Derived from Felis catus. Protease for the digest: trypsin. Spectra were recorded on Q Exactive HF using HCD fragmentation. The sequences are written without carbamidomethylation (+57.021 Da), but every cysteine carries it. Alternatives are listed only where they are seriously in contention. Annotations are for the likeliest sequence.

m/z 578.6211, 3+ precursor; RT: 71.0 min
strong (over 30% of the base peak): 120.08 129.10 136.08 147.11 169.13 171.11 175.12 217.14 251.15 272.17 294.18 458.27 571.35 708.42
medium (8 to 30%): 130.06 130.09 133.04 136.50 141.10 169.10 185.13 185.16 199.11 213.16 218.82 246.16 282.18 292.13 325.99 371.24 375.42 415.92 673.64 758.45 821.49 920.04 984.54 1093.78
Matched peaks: {"y1": 175.12, "y2": 272.17, "y3": 371.24, "y4": 458.27, "y5": 571.35, "y6": 708.42, "y7": 821.49, "y8": 984.54, "a2": 217.14, "imm C(cam)": 133.04, "imm Y": 136.08}
Best candidate: IMGSCSNYLHLSVPR
Probability correct: 0.99
Other contenders: none in contention
Source protein: Complement C3 (C3, A0ABI8ASK7)
Protein positions: 447-461